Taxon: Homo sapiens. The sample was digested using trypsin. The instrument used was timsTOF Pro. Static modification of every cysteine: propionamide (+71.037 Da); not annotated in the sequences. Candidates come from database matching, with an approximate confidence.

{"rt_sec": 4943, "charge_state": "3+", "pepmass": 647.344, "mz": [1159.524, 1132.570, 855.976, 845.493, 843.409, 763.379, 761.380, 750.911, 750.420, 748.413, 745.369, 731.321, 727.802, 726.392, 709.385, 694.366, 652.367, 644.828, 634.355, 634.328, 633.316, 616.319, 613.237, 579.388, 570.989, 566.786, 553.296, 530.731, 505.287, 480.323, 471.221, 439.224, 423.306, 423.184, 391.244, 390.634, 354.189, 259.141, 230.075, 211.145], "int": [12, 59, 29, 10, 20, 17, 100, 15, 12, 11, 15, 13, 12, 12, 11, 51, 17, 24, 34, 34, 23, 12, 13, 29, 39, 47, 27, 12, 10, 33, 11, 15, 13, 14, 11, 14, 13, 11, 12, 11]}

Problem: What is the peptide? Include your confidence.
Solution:
  NDPLLVGVPASENPFKDK: confident

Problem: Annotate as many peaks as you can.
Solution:
1132.570,y10
694.366,y13(2+)
566.786,y10(2+)
570.989,y16(3+)
634.355,y5
579.388,internal-PLLVGV
855.976,y16(2+)
553.296,b5
644.828,y12(2+)
652.367,b6
439.224,y7(2+)
750.911,y14(2+)
423.184,b4-NH3
616.319,y11(2+)
230.075,b2
709.385,b7
211.145,internal-PL